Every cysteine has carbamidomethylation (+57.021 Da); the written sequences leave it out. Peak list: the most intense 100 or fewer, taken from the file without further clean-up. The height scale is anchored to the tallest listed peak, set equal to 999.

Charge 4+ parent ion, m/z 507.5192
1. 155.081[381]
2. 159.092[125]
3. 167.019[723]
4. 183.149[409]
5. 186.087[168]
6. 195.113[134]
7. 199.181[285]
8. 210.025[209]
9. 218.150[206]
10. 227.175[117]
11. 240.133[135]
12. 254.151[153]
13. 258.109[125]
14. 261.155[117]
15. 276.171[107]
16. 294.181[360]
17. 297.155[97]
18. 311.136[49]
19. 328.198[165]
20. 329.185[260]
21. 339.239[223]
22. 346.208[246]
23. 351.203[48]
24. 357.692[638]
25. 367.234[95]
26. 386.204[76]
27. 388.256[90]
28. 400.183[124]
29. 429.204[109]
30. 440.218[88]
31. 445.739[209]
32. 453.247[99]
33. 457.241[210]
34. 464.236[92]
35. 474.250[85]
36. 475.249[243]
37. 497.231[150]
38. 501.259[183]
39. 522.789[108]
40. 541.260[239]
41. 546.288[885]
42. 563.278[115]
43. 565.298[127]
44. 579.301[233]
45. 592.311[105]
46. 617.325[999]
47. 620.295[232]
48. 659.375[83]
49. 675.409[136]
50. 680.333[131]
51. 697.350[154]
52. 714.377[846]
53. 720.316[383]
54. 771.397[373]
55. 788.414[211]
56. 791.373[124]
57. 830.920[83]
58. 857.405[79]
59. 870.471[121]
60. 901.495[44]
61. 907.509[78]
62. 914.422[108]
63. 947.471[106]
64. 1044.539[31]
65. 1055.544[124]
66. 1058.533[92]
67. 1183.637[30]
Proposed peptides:
#1 VGPLTNDFKGQVGPAAEQAK: almost certain, 99%
Mods: none
Calculated monoisotopic mass: 2026.0484 Da
Matched intensity: 57%
Backbone bonds with an ion: 13 of 19
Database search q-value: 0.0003
Protein: Apolipoprotein A-I (APOA1, B5XBH3)
Location: 227-246
Protein's organism: Salmo salar
Neutral mass: 2026.048 Da
Fragment annotation: internal-GP = 155.081 | internal-GQ = 186.087 | y2 = 218.150 | internal-PAA = 240.133 | b3 = 254.151 | internal-EQ = 258.109 | internal-FK = 276.171 | internal-GPAA = 297.155 | y3-H2O = 328.198 | y3-NH3 = 329.185 | a4 = 339.239 | y3 = 346.208 | y7^2 = 357.692 | b4 = 367.234 | y8^2 = 386.204 | internal-AAEQ = 400.183 | y4-H2O = 457.241 | y4 = 475.249 | internal-PLTND = 541.260 | y5 = 546.288 | b6-NH3 = 565.298 | b11^2 = 579.301 | y6 = 617.325 | b7 = 697.350 | y7 = 714.377 | y8 = 771.397 | y16^2 = 830.920 | y9 = 870.471 | y11 = 1055.544 | y12 = 1183.637

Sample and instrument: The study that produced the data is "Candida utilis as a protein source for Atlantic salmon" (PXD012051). organism=Salmo salar. Experimental condition: material: blood plasma. The digestion used trypsin. Data were collected on Q Exactive.